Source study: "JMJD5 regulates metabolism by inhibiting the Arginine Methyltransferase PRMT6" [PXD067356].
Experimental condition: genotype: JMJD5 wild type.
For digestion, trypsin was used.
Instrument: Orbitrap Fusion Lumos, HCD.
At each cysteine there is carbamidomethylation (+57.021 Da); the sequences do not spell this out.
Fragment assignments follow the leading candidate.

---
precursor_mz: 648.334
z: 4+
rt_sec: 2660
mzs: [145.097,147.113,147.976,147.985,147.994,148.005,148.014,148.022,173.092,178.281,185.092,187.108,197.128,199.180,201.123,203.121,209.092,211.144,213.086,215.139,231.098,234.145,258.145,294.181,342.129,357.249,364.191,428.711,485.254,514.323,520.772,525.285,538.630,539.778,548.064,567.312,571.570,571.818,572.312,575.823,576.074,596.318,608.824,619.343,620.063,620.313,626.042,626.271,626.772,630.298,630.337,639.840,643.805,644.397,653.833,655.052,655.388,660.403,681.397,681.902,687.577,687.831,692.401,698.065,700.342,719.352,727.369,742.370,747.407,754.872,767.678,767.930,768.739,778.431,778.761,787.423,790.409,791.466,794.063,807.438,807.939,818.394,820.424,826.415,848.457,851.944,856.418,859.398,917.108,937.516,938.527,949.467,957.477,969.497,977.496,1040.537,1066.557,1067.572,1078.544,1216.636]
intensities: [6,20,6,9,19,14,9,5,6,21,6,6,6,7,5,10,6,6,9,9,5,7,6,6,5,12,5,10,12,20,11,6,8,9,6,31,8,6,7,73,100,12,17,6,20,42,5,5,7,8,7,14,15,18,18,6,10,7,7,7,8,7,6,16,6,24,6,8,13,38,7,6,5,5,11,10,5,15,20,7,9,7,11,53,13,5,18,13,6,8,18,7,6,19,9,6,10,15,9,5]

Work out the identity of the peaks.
[(147.113, "y(1)"), (211.144, "b(2)"), (234.145, "y(2)"), (485.254, "b(9)²⁺"), (539.778, "y(10)²⁺"), (572.312, "y(5)-NH3"), (596.318, "y(11)²⁺"), (620.063, "y(23)⁴⁺"), (620.313, "y(23)⁴⁺ 13C"), (653.833, "y(12)²⁺"), (700.342, "b(13)²⁺"), (719.352, "y(13)²⁺"), (747.407, "y(7)"), (754.872, "y(14)²⁺"), (794.063, "y(22)³⁺"), (826.415, "y(23)³⁺"), (848.457, "y(8)"), (969.497, "b(9)"), (977.496, "y(9)"), (1078.544, "y(10)")]

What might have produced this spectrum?
IPSARSLDEIAMDLTETGTQRASK
Confidence: 99%